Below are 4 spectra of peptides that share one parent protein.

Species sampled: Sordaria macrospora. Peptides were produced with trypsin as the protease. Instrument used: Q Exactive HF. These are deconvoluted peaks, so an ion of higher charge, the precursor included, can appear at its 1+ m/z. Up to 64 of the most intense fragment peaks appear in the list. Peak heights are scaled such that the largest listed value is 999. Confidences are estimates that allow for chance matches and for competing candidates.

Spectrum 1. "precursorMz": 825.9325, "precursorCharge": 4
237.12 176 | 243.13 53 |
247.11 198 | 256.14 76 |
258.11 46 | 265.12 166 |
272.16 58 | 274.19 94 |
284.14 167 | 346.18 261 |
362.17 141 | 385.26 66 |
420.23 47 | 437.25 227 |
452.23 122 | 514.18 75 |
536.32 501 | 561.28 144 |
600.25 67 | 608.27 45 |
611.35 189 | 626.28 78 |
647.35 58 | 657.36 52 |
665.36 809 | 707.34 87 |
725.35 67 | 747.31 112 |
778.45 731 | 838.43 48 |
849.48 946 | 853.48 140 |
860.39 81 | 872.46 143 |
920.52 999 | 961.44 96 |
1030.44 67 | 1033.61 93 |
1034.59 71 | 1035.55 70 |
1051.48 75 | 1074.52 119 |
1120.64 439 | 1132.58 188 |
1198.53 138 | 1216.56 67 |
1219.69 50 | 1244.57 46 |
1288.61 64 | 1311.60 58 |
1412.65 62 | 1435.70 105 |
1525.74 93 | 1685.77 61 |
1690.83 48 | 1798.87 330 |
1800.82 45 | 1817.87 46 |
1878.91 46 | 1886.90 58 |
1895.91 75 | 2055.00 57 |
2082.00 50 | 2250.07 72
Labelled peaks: y2 = 274.19, y3 = 437.25, y4 = 536.32, y5 = 665.36, y6 = 778.45, y7 = 849.48, y8 = 920.52, y9 = 1033.61, y10 = 1120.64, b2 = 265.12, b5 = 626.28, b6 = 725.35, b7 = 838.43, b15 = 1798.87, b16 = 1895.91, b17 = 2082.00, y3-NH3 = 420.23, y5-H2O = 647.35, b2-H2O = 247.11, b3-H2O = 346.18, b5-H2O = 608.27, b6-H2O = 707.34, b19-H2O = 2250.07, a2 = 237.12, LE internal = 243.13, PW-CO internal = 256.14, SLA internal = 272.16, PW internal = 284.14, VFD internal = 362.17
What it could be:
  YTVFDVLTLFFAHEDPWVSLAALEVYVR - 99%

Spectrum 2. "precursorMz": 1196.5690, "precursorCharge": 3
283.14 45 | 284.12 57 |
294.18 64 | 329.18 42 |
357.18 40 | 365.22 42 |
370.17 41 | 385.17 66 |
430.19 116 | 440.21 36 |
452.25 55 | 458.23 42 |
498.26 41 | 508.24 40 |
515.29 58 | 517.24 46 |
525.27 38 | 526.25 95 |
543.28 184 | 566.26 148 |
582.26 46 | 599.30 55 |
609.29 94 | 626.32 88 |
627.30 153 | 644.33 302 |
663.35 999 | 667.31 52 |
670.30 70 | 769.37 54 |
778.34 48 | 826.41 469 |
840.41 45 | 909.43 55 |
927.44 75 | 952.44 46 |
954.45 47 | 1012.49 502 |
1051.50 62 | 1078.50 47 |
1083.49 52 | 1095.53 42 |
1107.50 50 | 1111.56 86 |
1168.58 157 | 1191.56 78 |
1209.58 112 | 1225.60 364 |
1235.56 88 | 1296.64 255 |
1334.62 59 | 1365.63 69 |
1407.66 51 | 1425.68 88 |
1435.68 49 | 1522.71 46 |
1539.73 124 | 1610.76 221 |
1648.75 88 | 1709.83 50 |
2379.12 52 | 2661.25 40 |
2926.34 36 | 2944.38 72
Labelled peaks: y2 = 294.18, y3 = 365.22, y4 = 452.25, y6 = 663.35, y7 = 826.41, y8 = 1012.49, y9 = 1111.56, y10 = 1168.58, y11 = 1225.60, y12 = 1296.64, y13 = 1425.68, y14 = 1539.73, y15 = 1610.76, y16 = 1709.83, y22 = 2379.12, y25 = 2661.25, y28 = 2944.38, b4 = 430.19, b5 = 543.28, b6 = 644.33, b9 = 927.44, b11 = 1095.53, b12 = 1209.58, y13-H2O = 1407.66, y14-NH3 = 1522.71, b5-H2O = 525.27, b5-NH3 = 526.25, b6-H2O = 626.32, b6-NH3 = 627.30, b9-H2O = 909.43, b11-NH3 = 1078.50, b12-H2O = 1191.56, PAN internal = 283.14, PAD internal = 284.12, NIT internal = 329.18, ENI internal = 357.18, PNSA internal = 370.17, ENIT internal = 458.23, PNSAF internal = 517.24, PADPAN internal = 566.26, PDSIEQ internal = 670.30
What it could be:
  SVENITPADPANPDSIEQVANEAGGVWYPNSAFK - 99%

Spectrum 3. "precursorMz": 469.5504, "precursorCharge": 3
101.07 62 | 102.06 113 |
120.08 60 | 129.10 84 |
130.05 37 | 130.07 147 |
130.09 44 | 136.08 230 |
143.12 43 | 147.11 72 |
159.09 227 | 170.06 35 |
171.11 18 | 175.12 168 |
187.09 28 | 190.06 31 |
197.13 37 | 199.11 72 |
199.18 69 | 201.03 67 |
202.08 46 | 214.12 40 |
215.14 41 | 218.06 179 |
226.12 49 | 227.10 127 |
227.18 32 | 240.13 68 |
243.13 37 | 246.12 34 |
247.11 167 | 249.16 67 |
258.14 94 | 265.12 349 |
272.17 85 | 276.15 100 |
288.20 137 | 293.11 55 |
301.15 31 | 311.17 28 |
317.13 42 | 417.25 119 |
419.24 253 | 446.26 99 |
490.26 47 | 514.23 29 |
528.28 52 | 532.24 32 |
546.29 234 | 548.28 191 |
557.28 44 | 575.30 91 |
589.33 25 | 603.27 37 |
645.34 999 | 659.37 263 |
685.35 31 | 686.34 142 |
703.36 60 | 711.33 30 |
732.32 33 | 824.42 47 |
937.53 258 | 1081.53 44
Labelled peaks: y1 = 147.11, y2 = 276.15, y4 = 446.26, y5 = 575.30, y6 = 703.36, b2 = 218.06, b3 = 317.13, y1-H2O = 129.10, y1-NH3 = 130.09, y2-H2O = 258.14, y6-H2O = 685.35, y6-NH3 = 686.34, a2 = 190.06, VNS internal = 301.15, imm Q = 101.07, imm E = 102.06, imm W = 159.09
What it could be:
  GC[+57.0215]VNSWQEGLEK - 99%

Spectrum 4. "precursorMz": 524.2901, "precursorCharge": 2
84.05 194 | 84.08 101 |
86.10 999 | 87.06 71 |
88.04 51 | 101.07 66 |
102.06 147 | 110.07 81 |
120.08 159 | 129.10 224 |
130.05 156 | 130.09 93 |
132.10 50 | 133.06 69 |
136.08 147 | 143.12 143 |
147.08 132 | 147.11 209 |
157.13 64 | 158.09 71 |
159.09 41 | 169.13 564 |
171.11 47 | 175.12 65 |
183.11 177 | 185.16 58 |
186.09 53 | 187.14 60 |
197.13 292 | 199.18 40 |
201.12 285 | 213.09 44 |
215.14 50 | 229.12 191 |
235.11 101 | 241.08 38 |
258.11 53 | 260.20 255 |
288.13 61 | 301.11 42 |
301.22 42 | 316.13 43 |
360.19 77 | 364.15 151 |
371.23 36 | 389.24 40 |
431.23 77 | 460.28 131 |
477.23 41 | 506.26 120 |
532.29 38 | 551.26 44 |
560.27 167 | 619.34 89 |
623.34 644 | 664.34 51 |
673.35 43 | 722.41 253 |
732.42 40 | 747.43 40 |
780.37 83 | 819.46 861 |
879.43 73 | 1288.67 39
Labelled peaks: y1 = 147.11, y2 = 260.20, y3 = 389.24, y4 = 460.28, y5 = 623.34, y6 = 722.41, y7 = 819.46, b2 = 229.12, y1-H2O = 129.10, y1-NH3 = 130.09, y3-H2O = 371.23, a2 = 201.12, PV-CO internal = 169.13, PV internal = 197.13, DP internal = 213.09, YA internal = 235.11, PVY internal = 360.19, YAE internal = 364.15, PVYA internal = 431.23, YAEL internal = 477.23, PVYAE internal = 560.27, PVYAEL internal = 673.35, imm E-H2O = 84.05, imm K-NH3 = 84.08, imm L/I = 86.10, imm D = 88.04, imm E = 102.06, imm Y = 136.08
What it could be:
  LDPVYAELK - 99%

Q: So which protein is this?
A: Biotin carboxylase (SMACR_09567, A0A8S8ZG96).